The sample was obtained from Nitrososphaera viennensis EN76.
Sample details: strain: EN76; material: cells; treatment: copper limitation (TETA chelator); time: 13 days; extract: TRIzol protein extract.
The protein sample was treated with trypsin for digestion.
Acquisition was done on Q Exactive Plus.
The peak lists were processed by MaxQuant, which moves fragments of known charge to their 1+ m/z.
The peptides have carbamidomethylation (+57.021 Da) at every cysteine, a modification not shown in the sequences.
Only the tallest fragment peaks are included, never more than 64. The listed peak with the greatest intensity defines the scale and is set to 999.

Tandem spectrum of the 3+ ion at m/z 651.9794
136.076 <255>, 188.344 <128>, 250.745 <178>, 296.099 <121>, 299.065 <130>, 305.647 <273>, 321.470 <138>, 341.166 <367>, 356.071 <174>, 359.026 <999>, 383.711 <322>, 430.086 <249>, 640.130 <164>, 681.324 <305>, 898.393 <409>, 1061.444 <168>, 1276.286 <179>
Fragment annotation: 898.393: y(9), 1061.444: y(10), 305.647: b(6)^2+, 681.324: b(7), 341.166: b(7)^2+, 136.076: imm(Y)
Top candidate: RMGHAGAIVYGNYGSADSK - 60%
Neutral mass: 1952.916 Da